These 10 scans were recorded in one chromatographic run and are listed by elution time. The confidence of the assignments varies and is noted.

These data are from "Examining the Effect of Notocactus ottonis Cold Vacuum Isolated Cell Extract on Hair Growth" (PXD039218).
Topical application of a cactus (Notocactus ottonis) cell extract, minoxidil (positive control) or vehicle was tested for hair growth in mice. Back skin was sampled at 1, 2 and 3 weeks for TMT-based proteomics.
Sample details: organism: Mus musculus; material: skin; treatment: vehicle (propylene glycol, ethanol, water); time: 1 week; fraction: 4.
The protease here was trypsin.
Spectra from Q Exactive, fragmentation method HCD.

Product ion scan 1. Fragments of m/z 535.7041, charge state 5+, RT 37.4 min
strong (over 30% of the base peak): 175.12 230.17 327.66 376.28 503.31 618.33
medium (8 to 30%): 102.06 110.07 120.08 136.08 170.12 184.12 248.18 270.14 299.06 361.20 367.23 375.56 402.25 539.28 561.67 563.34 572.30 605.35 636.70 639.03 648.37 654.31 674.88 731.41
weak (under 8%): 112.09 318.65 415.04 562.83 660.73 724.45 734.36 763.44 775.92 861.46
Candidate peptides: {"[+229.1629]-HGDDLK[+229.1629]NSK[+229.1629]MEISELNR via the M+1 peak": 0.98}
Modifications: a TMT 6/10/11-plex tag on the N-terminus, a TMT 6/10/11-plex tag on K6 and a TMT 6/10/11-plex tag on K9
Monoisotopic mass: 2672.4524 Da
Bond coverage: 11 of 16
Peak annotations: y1 (175.12), y3 (402.25), y5 (618.33), y6 (731.41), y9++ (674.88), b1 (367.23), b1++ (184.12), b3 (539.28), b3++ (270.14), b4 (654.31), b4++ (327.66), b6++ (562.83), b6+++ (375.56), b9+++ (561.67), b10+++ (605.35), b11+++ (648.37), b4-H2O++ (318.65), E immonium (102.06), H immonium (110.07), R-NH3 immonium (112.09), intact tag (230.17), b6++ iso1 (563.34)

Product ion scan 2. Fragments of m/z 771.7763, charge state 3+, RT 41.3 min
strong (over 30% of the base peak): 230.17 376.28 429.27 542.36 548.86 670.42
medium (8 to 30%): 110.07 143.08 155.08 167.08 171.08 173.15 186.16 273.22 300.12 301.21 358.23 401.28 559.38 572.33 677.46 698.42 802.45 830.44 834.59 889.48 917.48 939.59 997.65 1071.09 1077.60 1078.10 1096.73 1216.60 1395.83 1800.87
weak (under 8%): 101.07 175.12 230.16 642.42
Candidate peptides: {"[+229.1629]-AGALQC[+57.0215]SPSDVYTK[+229.1629]K[+229.1629] via the M+1 peak": 0.99}
Modifications: a TMT 6/10/11-plex tag on the N-terminus, carbamidomethylation on C6, a TMT 6/10/11-plex tag on K14 and a TMT 6/10/11-plex tag on K15
Monoisotopic mass: 2311.2815 Da
Bond coverage: 11 of 14
Peak annotations: y1 (376.28), y3 (834.59), y4 (997.65), y5 (1096.73), y5++ (548.86), y8 (1395.83), y8++ (698.42), b1 (301.21), b2 (358.23), b3 (429.27), b4 (542.36), b5 (670.42), b6 (830.44), b7 (917.48), b10 (1216.60), a1 (273.22), a3 (401.28), a5 (642.42), a6 (802.45), PSD internal (300.12), Q immonium (101.07), intact tag (230.17)

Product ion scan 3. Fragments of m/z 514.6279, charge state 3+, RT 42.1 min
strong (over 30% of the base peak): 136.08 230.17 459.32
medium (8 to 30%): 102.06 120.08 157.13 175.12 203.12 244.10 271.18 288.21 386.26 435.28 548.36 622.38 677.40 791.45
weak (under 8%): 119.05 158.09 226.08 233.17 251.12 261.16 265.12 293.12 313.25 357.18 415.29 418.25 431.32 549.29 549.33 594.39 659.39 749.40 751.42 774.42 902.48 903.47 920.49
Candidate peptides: {"TK[+229.1629]YENELFLR": 0.99}
Modifications: a TMT 6/10/11-plex tag on K2
Monoisotopic mass: 1540.8452 Da
Bond coverage: 8 of 9
Peak annotations: y1 (175.12), y2 (288.21), y3 (435.28), y4 (548.36), y5 (677.40), y6 (791.45), y7 (920.49), b2 (459.32), b3 (622.38), b4 (751.42), y1-NH3 (158.09), y2-NH3 (271.18), y3-NH3 (418.25), y5-H2O (659.39), y6-NH3 (774.42), y7-H2O (902.48), y7-NH3 (903.47), a2 (431.32), a3 (594.39), EN-H2O internal (226.08), LF-CO internal (233.17), EN internal (244.10), LF internal (261.16), YE-CO internal (265.12), YE internal (293.12), NEL internal (357.18), E immonium (102.06), F immonium (120.08), Y immonium (136.08), intact tag (230.17)

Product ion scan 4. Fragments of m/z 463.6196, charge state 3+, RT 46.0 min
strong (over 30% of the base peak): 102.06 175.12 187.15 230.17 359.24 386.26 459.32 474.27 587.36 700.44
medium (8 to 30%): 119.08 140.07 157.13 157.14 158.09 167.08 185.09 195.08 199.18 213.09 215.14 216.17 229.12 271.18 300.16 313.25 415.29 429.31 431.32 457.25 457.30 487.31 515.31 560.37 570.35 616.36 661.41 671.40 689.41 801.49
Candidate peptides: {"TK[+229.1629]ETLLDAIR": 0.99}
Modifications: a TMT 6/10/11-plex tag on K2
Monoisotopic mass: 1387.8238 Da
Bond coverage: 7 of 9
Peak annotations: y1 (175.12), y3 (359.24), y4 (474.27), y5 (587.36), y6 (700.44), y7 (801.49), b2 (459.32), b4 (689.41), y1-NH3 (158.09), y2-NH3 (271.18), y4-NH3 (457.25), b3-H2O (570.35), b4-H2O (671.40), a2 (431.32), a3 (560.37), a4 (661.41), TL-CO internal (187.15), TL internal (215.14), LD internal (229.12), LDA internal (300.16), K[+229.1629]E internal (487.31), E immonium (102.06), intact tag (230.17)

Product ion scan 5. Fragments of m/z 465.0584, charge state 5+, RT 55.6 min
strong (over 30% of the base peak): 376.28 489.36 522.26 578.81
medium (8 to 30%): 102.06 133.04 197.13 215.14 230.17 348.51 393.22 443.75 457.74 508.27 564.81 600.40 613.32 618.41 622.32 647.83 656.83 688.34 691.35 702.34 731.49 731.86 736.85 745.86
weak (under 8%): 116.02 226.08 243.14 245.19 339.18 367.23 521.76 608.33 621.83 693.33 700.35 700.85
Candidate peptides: {"[+229.1629]-HFRDEELSC[+57.0215]SVLELK[+229.1629] via the M+1 peak": 0.99}
Modifications: a TMT 6/10/11-plex tag on the N-terminus, carbamidomethylation on C9 and a TMT 6/10/11-plex tag on K15
Monoisotopic mass: 2319.2299 Da
Bond coverage: 12 of 14
Peak annotations: y1 (376.28), y2 (489.36), y2++ (245.19), y3 (618.41), y4 (731.49), b1 (367.23), b4++ (393.22), b5++ (457.74), b6++ (522.26), b6+++ (348.51), b7++ (578.81), b8++ (622.32), b9++ (702.34), b10++ (745.86), y3-H2O (600.40), b8-H2O++ (613.32), b9-H2O++ (693.33), b10-H2O++ (736.85), EL-CO internal (215.14), EL internal (243.14), E immonium (102.06), C(cam) immonium (133.04), intact tag (230.17)

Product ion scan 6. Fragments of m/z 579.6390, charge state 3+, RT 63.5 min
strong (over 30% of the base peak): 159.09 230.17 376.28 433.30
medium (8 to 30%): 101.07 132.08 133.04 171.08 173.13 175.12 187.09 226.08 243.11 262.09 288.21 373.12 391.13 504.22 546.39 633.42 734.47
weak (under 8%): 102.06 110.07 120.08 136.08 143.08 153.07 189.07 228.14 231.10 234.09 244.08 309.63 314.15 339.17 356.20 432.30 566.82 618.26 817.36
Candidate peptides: {"C[+57.0215]TELNQAWTSLGK[+229.1629]": 0.99}
Modifications: carbamidomethylation on C1 and a TMT 6/10/11-plex tag on K13
Monoisotopic mass: 1735.8766 Da
Bond coverage: 10 of 12
Peak annotations: y1 (376.28), y2 (433.30), y3 (546.39), y4 (633.42), y5 (734.47), b2 (262.09), b3 (391.13), b4 (504.22), b5 (618.26), b7 (817.36), b2-H2O (244.08), b3-H2O (373.12), a1 (133.04), a2 (234.09), LN internal (228.14), TE internal (231.10), NQ internal (243.11), NQA internal (314.15), LNQ internal (356.20), Q immonium (101.07), E immonium (102.06), W immonium (159.09), intact tag (230.17)

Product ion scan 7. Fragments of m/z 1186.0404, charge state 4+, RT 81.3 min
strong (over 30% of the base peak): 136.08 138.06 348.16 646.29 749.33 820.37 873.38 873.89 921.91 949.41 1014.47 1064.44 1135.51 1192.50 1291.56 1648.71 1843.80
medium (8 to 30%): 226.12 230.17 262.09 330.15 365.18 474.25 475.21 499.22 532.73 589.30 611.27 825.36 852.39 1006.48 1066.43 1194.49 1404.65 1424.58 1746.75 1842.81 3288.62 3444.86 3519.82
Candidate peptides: {"[+229.1629]-QC[+57.0215]AC[+57.0215]AEDQVLDTDGVTC[+57.0215]LANPSYVPPPQC[+57.0215]QPGEFAC[+57.0215]ANNR via the M+2 peak": 0.80}
Peak annotations: y4 (474.25), y7 (852.39), y10 (1135.51), y14 (1648.71), y15++ (873.38), y16 (1842.81), y16++ (921.91), b3 (589.30), b4 (749.33), b5 (820.37), b6 (949.41), b7 (1064.44), b8 (1192.50), b9 (1291.56), b10 (1404.65), PQ internal (226.12), TC[+57.0215] internal (262.09), PSY-H2O internal (330.15), PSY internal (348.16), PPQC[+57.0215]Q internal (611.27), Y immonium (136.08), intact tag (230.17), y15++ iso1 (873.89)

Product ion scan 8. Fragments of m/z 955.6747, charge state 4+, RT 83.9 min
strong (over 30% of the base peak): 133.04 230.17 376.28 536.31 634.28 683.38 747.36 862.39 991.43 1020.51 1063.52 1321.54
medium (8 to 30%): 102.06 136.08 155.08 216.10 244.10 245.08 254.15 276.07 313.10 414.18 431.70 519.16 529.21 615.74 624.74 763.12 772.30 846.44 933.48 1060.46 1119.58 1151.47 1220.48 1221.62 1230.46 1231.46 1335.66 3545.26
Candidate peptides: {"[+229.1629]-C[+57.0215]EDIDEC[+57.0215]STIPGVC[+57.0215]DGGEC[+57.0215]TNTVSSYFC[+57.0215]K[+229.1629] via the M+1 peak": 0.80, "[+229.1629]-C[+57.0215]EDIDEC[+57.0215]STIPGVC[+57.0215]DGGEC[+57.0215]TN[+0.9840]TVSSYFC[+57.0215]K[+229.1629]": 0.05}
Peak annotations for the first candidate: y1 (376.28), y2 (536.31), y3 (683.38), y4 (846.44), y5 (933.48), y6 (1020.51), y7 (1119.58), b3 (634.28), b4 (747.36), b5 (862.39), b6 (991.43), b7 (1151.47), b8-H2O (1220.48), b9-H2O (1321.54), PG internal (155.08), TN internal (216.10), GGE internal (244.10), ED internal (245.08), PGV internal (254.15), C[+57.0215]D internal (276.07), PGVC[+57.0215] internal (414.18), PGVC[+57.0215]D internal (529.21), E immonium (102.06), C(cam) immonium (133.04), Y immonium (136.08), intact tag (230.17)

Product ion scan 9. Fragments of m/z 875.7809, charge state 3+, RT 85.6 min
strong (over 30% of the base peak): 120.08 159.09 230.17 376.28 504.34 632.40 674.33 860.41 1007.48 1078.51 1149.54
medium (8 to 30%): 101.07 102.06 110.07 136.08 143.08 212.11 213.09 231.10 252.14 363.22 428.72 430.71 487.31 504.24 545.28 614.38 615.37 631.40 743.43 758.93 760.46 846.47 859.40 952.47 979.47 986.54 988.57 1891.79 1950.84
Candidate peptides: {"[+229.1629]-DAEEWFAAQTEELN[+0.9840]QQQK[+229.1629] via the M+1 peak": 0.75, "[+229.1629]-DAEEWFAAQTEELNQQQK[+229.1629] via the M+2 peak": 0.15}
Peak annotations for the first candidate: y1 (376.28), y2 (504.34), y3 (632.40), y4 (760.46), y6 (988.57), b3 (545.28), b4 (674.33), b5 (860.41), b6 (1007.48), b7 (1078.51), b8 (1149.54), y2-NH3 (487.31), y3-H2O (614.38), y3-NH3 (615.37), y4-NH3 (743.43), a6 (979.47), AA internal (143.08), TE-H2O internal (213.09), TE internal (231.10), Q immonium (101.07), E immonium (102.06), F immonium (120.08), W immonium (159.09), intact tag (230.17)

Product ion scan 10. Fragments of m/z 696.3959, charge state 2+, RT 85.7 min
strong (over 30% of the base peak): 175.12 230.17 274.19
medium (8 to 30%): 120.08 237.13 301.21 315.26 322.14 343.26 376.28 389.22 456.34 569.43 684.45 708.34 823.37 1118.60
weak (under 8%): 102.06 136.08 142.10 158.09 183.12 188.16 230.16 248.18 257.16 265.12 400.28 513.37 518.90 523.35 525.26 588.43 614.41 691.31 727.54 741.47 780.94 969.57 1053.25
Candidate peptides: {"[+229.1629]-LLLN[+0.9840]GFDDVR": 0.99}
Modifications: a TMT 6/10/11-plex tag on the N-terminus and deamidation on N4
Monoisotopic mass: 1390.7659 Da
Bond coverage: 8 of 9
Peak annotations: y1 (175.12), y2 (274.19), y3 (389.22), y6 (708.34), y7 (823.37), b1 (343.26), b2 (456.34), b3 (569.43), b4 (684.45), b5 (741.47), b8 (1118.60), y1-NH3 (158.09), y2-NH3 (257.16), y6-NH3 (691.31), a1 (315.26), F immonium (120.08), intact tag (230.17)